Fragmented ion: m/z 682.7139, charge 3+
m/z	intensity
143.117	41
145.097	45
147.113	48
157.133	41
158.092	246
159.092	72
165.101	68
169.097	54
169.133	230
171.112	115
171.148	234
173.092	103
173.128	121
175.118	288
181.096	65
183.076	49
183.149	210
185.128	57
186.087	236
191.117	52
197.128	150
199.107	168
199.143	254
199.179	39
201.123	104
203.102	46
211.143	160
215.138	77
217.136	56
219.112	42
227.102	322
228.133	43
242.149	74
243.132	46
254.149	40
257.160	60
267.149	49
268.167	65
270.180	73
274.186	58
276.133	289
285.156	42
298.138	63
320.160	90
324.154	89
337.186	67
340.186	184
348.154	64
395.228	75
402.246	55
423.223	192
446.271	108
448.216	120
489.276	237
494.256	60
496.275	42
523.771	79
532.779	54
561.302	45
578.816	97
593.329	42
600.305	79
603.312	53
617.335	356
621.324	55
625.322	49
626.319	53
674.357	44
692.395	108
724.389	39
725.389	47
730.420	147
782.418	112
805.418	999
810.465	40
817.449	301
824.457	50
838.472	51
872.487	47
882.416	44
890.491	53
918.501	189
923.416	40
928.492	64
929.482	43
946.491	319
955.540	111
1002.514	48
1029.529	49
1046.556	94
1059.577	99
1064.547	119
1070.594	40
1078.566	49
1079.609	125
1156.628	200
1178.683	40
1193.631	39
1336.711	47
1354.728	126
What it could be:
1. VVAPEPVPTPLESLQSQVR - 99%
Theoretical neutral mass: 2045.1157 Da
Error: +2.0 ppm
Matched intensity: 39%
Cleavages seen: 15 of 18
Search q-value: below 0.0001
Protein match: SAP domain-containing protein (PHATRDRAFT_43037, B7FQE7)
Protein positions: 472-490
Taxon: Phaeodactylum tricornutum
Neutral mass: 2045.120 Da
Order taken from the database: P4-E5, P8-T9
Labelled peaks: 158.092 is y1-NH3, 171.148 is a2, 175.118 is y1, 199.143 is b2, 257.160 is y2-NH3, 270.180 is b3, 274.186 is y2, 298.138 is int APE, 324.154 is int PEP, 340.186 is int PLE, 395.228 is int PVPT, 402.246 is y3, 423.223 is int PEPV, 489.276 is y4, 496.275 is b5, 578.816 is y10²⁺, 593.329 is b6, 600.305 is y5-NH3, 617.335 is y5, 621.324 is int PEPVPT, 692.395 is b7, 730.420 is y6, 817.449 is y7, 872.487 is b9-H2O, 890.491 is b9, 946.491 is y8, 1059.577 is y9, 1156.628 is y10, 1336.711 is y12-H2O, 1354.728 is y12

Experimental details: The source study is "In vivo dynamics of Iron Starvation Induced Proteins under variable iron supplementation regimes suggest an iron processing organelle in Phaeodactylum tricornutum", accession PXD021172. Sample origin: Phaeodactylum tricornutum. The sample: material: cells. The digestion used trypsin. Mass spectrometer: Q Exactive Plus.